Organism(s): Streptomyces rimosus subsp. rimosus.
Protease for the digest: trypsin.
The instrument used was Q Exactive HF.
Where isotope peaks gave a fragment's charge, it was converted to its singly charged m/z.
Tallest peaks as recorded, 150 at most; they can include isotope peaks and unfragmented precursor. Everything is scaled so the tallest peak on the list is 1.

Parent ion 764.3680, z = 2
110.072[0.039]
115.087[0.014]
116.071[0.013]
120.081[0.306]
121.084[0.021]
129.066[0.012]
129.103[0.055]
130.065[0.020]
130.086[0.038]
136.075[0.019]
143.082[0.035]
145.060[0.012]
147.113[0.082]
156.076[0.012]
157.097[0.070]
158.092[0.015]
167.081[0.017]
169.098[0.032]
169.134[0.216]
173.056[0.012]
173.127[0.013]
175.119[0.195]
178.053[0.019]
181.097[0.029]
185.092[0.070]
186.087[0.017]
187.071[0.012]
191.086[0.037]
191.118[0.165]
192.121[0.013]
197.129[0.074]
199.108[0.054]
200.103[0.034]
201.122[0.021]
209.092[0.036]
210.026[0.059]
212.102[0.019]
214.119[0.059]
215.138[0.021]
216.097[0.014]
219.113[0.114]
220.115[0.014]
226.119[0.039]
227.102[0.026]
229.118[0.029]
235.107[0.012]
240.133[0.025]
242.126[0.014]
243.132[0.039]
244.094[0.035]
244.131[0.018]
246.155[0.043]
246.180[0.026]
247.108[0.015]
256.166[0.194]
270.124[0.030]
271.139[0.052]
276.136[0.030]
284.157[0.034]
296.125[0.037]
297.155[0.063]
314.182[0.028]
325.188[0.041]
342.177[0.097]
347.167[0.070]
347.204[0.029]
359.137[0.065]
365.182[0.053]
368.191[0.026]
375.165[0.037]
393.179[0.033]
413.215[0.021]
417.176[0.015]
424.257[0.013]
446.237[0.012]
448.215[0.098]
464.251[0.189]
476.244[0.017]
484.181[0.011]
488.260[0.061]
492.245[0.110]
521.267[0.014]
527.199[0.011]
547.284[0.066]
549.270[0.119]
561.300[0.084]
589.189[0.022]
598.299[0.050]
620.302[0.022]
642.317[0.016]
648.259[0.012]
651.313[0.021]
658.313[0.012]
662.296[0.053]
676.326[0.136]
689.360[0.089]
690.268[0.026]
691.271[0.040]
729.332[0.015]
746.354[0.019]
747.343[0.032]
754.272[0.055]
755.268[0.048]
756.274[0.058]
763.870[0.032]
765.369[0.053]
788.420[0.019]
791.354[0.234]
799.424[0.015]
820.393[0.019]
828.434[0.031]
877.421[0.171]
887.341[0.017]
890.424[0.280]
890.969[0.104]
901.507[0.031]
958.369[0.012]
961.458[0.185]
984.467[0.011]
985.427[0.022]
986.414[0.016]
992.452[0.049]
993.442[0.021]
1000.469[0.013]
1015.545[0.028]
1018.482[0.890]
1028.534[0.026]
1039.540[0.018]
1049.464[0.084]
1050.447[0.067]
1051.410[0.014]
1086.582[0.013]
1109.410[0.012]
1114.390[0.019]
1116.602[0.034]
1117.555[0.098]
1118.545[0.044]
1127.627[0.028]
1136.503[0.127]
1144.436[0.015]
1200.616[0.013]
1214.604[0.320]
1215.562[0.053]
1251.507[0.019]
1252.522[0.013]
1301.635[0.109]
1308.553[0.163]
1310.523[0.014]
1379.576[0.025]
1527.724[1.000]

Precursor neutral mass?
Subtract 1.00728 from the m/z and multiply the result by 2: 1526.721 Da.

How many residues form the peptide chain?
The peptide has 15 residues.

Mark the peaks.
y1 +R: 175.119
y2 +A: 246.155
y3 +T: 347.204
y4 +E: 476.244
y5 +A: 547.284
y6 +E: 676.326
y7 +D: 791.354
y8 +V: 890.424
y9 +A: 961.458
y10 +G: 1018.482
y11 +V: 1117.555
y12 +P: 1214.604
y13 +S: 1301.635
b2 +EP: 227.102
y1-17: 158.092
y6-18: 658.313
y10-18: 1000.469
y13-18^2: 642.317
b2-18: 209.092
b3-18: 296.125
b4-18: 393.179
b5-18: 492.245
b6-18: 549.270
b7-18: 620.302
a2: 199.108
precursor: 1527.724
internal PVGA: 325.188
internal PVGAV: 424.257

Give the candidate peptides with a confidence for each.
{"EPSPVGAVDEAETAR": "99%"}

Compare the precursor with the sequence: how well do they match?
With a calculated m/z of 764.3679, the error comes to +0.1 ppm.

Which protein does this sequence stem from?
NUDIX hydrolase (SRIMR7_17790, A0ABY3Z6D5), residues 151 to 165.

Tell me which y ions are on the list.
y1, y2, y3, y4, y5, y6, y7, y8, y9, y10, y11, y12 and y13.

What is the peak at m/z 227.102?
mz=227.102; ion=b2; description=the first 2 residues (EP), charge 1+